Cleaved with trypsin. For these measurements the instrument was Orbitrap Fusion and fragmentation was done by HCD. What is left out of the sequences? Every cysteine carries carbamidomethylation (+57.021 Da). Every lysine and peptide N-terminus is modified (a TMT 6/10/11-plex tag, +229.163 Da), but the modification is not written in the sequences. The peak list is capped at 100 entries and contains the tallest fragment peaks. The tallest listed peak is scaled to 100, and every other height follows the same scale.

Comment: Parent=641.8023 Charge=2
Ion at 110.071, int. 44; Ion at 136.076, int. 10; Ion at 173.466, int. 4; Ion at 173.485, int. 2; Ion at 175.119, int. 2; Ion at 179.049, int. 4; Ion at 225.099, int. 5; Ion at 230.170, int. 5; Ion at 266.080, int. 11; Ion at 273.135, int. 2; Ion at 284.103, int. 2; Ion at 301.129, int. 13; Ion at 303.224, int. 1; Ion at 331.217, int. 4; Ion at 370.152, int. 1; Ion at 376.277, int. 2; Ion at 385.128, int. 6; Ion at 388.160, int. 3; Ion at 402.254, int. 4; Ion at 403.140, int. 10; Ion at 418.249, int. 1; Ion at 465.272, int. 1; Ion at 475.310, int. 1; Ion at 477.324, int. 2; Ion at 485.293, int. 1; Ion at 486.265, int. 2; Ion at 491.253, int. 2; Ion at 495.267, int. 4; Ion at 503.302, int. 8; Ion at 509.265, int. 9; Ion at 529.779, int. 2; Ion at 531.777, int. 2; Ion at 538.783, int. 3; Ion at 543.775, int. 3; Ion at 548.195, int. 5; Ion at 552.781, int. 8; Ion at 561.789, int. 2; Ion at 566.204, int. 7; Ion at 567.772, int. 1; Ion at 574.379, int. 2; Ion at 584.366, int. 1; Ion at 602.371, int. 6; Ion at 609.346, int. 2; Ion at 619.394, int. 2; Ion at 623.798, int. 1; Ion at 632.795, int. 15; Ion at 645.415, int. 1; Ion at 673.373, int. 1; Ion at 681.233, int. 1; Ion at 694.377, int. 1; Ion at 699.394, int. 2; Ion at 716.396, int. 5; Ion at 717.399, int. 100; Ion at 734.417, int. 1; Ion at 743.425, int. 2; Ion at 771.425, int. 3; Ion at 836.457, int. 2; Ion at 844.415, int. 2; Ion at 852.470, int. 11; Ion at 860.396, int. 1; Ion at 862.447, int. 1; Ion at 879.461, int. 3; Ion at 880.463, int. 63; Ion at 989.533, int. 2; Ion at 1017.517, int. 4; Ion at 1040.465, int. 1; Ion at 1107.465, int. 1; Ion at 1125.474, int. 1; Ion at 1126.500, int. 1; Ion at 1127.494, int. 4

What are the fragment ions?
ion	m/z
y1	179.049
y2	266.080
y3	403.140
y4	566.204
y5	681.233
b1	331.217
b2	402.254
b3	503.302
b4	602.371
b5	717.399
b6	880.463
b7	1017.517
b7^2	509.265
b8^2	552.781
y3-18	385.128
y4-18	548.195
b3-18	485.293
b4-18	584.366
b5-18	699.394
b6-18	862.447
b8-18^2	543.775
a1	303.224
a3	475.310
a4	574.379
a6	852.470
parent-18^2	632.795
int(HS)	225.099
int(YH-28)	273.135
int(YH)	301.129
int(YHS-18)	370.152
int(YHS)	388.160
immonium H	110.071
immonium Y	136.076
cleaved tag	230.170

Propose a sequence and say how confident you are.
TATVDYHSC, 99%